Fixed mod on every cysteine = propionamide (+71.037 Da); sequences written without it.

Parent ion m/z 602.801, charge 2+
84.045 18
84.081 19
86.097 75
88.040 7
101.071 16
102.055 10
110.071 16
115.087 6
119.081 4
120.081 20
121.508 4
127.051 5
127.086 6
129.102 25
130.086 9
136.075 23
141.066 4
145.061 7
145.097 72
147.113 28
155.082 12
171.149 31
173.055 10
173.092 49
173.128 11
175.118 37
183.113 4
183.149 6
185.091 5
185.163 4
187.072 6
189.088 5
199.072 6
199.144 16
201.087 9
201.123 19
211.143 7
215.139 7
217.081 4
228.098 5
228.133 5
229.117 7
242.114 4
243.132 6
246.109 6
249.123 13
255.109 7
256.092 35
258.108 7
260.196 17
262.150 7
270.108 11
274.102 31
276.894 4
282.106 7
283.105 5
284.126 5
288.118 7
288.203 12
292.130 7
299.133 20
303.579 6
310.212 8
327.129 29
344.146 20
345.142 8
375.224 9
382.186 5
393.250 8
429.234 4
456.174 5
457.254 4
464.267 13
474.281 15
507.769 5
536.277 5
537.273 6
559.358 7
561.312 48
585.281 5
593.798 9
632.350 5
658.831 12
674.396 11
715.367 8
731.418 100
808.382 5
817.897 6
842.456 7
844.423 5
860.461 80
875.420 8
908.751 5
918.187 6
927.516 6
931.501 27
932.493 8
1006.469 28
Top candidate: GDTAEGLSWLR
Conf.: 99%
Lower-ranked matches: nothing close
Theoretical neutral mass: 1203.5884 Da
Bond coverage: 9 of 10
From protein: Putative hydroxypyruvate isomerase (HYI, E1BAZ4)
Position in protein: 254-264
Organism: Bos taurus
Measured neutral mass: 1203.587 Da
Order not fixed by the main ion series: G1-D2
Peak identities:
| m/z | ion |
|---|---|
| 175.118 | y(1) |
| 288.203 | y(2) |
| 474.281 | y(3) |
| 561.312 | y(4) |
| 674.396 | y(5) |
| 731.418 | y(6) |
| 860.461 | y(7) |
| 931.501 | y(8) |
| 173.055 | b(2) |
| 274.102 | b(3) |
| 345.142 | b(4) |
| 457.254 | y(3)-NH3 |
| 842.456 | y(7)-H2O |
| 507.769 | y(9)-H2O++ |
| 256.092 | b(3)-H2O |
| 327.129 | b(4)-H2O |
| 456.174 | b(5)-H2O |
| 145.061 | a(2) |
| 246.109 | a(3) |
| 593.798 | prec-H2O++ |
| 145.097 | internal TA-CO |
| 155.082 | internal TA-H2O |
| 173.092 | internal TA |
| 173.128 | internal LS-CO |
| 183.113 | internal LS-H2O |
| 187.072 | internal EG |
| 189.088 | internal DT-CO |
| 199.072 | internal DT-H2O |
| 201.087 | internal AE |
| 201.123 | internal LS |
| 217.081 | internal DT |
| 258.108 | internal AEG |
| 270.108 | internal DTA-H2O |
| 288.118 | internal DTA |
| 84.045 | immonium E-H2O |
| 86.097 | immonium L/I |
| 88.040 | immonium D |
| 102.055 | immonium E |

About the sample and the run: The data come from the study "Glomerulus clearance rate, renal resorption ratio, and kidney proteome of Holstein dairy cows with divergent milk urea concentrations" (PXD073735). The specimen is from Bos taurus. Recorded for this sample: strain: German Holstein; material: kidney cortex and medulla; medium: total mixed ration, 15% crude protein. The peptides come from proteins digested with trypsin. These spectra were measured on Q Exactive HF.